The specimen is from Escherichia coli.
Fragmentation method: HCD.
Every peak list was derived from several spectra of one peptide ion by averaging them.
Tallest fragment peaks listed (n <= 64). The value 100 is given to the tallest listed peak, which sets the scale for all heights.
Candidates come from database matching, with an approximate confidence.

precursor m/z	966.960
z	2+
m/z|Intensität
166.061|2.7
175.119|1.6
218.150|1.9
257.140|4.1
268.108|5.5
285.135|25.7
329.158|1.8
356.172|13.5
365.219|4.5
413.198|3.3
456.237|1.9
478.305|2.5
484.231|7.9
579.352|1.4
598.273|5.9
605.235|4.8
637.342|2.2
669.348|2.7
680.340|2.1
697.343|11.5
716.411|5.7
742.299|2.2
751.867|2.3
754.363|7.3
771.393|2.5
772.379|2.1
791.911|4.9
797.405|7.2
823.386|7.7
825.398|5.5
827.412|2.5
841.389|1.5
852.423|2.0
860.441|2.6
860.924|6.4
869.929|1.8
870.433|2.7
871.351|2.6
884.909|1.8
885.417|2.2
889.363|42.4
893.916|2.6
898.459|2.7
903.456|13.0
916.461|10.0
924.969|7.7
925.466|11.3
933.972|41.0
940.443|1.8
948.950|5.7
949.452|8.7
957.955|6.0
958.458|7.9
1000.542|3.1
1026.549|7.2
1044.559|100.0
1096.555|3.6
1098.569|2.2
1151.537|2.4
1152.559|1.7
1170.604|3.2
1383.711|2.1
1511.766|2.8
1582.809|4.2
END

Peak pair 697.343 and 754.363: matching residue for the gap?
With a residue mass of 57.021, glycine (G) matches the gap of 57.020.

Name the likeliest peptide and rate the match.
* FHAGANVGC[Dioxidation]GRDHTLFAK: secure, 99%

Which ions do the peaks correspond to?
218.15: y2
365.22: y3
478.31: y4
579.35: y5
716.41: y6
1044.56: y9
285.14: b2
356.17: b3
413.20: b4
484.23: b5
598.27: b6
697.34: b7
754.36: b8
889.36: b9
893.92: b17++
1026.55: y9-H2O
751.87: y14-H2O++
871.35: b9-H2O
884.91: b17-H2O++
257.14: a2
456.24: a5
669.35: a7
957.96: precursor-H2O++
329.16: internal GRD
885.42: b17-H2O++ 13C
958.46: precursor-H2O++ 13C

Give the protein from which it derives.
Large ribosomal subunit protein bL27 (rpmA, P0A7L8), residues 45 to 62.

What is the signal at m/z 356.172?
Ion b3 is the peak at m/z 356.172: the first 3 residues (FHA), charge 1+.